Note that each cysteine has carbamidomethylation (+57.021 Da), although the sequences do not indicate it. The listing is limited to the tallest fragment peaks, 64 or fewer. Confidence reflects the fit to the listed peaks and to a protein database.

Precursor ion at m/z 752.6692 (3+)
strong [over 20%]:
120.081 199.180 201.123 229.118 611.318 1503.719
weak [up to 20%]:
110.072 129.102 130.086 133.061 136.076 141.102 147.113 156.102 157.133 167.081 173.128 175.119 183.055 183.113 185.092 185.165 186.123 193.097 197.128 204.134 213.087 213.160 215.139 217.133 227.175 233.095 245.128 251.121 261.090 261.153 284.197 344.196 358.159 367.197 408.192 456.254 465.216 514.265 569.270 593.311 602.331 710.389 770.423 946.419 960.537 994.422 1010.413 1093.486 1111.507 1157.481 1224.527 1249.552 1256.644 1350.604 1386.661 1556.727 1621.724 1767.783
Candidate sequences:
#1 DIEMFSM(+15.99)CEHHLVPFYGK [65%]
#2 DIEM(+15.99)FSMCEHHLVPFYGK [30%]
The peaks do not settle the modification site.
Precursor neutral mass: 2254.986 Da
Assigned peaks, taking the likeliest candidate:
* 110.072 = H immonium
* 120.081 = F immonium
* 129.102 = y1-H2O+
* 130.086 = y1-NH3+
* 136.076 = Y immonium
* 147.113 = y1+
* 185.165 = internal LV-CO
* 186.123 = y2-H2O+
* 197.128 = internal VP
* 201.123 = a2+
* 204.134 = y2+
* 213.160 = internal LV
* 217.133 = internal PF-CO
* 229.118 = b2+
* 233.095 = internal EM-CO
* 245.128 = internal PF
* 261.090 = internal EM
* 344.196 = internal VPF
* 358.159 = b3+
* 367.197 = y3+
* 408.192 = internal PFY
* 465.216 = internal PFYG
* 514.265 = y4+
* 611.318 = y5+
* 710.389 = y6+
* 960.537 = y8+
* 1386.661 = y11+
* 1556.727 = y13-CH4SO+
* 1767.783 = y14+

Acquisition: The study covers Spodoptera frugiperda and Trichoplusia ni. Recorded for this sample: strain: Sf21; material: cells; extract: tryptic peptides, high pH reversed-phase prefractionated; method: MaxQuant Andromeda peak list, HCD FTMS. Protein cleavage by trypsin. Processing: isotope clusters collapsed and converted to charge 1; other peaks left as measured.